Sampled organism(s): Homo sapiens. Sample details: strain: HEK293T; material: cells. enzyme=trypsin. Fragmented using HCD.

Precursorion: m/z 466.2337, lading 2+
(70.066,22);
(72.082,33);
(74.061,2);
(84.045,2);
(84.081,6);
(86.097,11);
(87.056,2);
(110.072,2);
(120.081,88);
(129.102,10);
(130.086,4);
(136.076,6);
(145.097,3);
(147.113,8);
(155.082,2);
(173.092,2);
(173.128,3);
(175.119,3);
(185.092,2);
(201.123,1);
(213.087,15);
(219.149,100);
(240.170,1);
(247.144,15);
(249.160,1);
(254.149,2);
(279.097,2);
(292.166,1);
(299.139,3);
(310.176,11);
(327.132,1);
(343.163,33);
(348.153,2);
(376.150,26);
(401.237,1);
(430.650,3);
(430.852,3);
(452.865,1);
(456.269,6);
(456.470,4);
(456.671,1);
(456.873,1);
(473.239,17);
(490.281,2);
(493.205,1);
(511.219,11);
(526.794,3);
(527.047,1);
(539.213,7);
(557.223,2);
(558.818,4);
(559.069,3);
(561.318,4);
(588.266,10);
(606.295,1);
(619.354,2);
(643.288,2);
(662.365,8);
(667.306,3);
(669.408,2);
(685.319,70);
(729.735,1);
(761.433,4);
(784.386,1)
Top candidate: FVPDYYK, 0.99
Formula: C47H62N8O12
Theoretical neutral mass: 930.4487 Da
Mass error: +4.4 ppm
Precursor neutral mass: 930.453 Da
Residues the ladder does not order: none
Explained peaks: immonium P at 70.066, immonium V at 72.082, immonium K-NH3 at 84.081, immonium F at 120.081, y1-H2O+ at 129.102, y1-NH3+ at 130.086, immonium Y at 136.076, y1+ at 147.113, internal PD-CO at 185.092, internal PD at 213.087, a2+ at 219.149, b2+ at 247.144, internal DY at 279.097, y2-H2O+ at 292.166, internal YY-CO at 299.139, y2+ at 310.176, internal YY at 327.132, y5++ at 343.163, internal PDY at 376.150, y3+ at 473.239, internal PDYY at 539.213, y4+ at 588.266, y5-H2O+ at 667.306, y5+ at 685.319, y6+ at 784.386